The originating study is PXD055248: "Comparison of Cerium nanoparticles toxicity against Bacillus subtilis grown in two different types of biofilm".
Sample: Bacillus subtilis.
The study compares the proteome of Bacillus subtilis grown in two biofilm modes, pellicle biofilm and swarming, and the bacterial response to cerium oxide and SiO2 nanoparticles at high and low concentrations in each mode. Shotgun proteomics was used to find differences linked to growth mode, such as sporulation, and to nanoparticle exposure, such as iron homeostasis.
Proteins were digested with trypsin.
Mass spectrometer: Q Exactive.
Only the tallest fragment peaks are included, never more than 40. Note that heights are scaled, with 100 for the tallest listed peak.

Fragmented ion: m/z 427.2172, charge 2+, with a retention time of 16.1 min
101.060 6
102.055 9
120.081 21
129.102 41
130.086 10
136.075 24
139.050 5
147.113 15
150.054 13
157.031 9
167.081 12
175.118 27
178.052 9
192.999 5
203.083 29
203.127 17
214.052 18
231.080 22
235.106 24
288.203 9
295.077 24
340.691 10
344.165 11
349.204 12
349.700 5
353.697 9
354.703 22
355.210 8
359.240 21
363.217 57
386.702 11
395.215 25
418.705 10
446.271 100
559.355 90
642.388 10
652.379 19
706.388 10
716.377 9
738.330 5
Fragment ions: 175.118 [y1 +R], 288.203 [y2 +L], 359.240 [y3 +A], 446.271 [y4 +S], 559.355 [y5 +L], 706.388 [y6 +M[Oxidation]], 353.697 [y6 2+], 295.077 [b2 +M[Oxidation]M[Oxidation]], 642.388 [y6-CH4SO], 231.080 [b2-CH4SO], 344.165 [b3-CH4SO], 395.215 [precursor-CH4SO 2+], 418.705 [precursor-NH3 2+]
ID: M[Oxidation]M[Oxidation]LSALR
Certainty: confident
Molecular formula: C34H64N10O11S2; Calculated mass: 852.4197 Da; Error: +0.1 ppm; Explained intensity: 47%; Bond coverage: 6 of 6; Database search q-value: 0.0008; From protein: Probable acyl-CoA dehydrogenase (fadE, O32176); Location: 559-565; Precursor neutral mass: 852.420 Da; Order taken from the database: none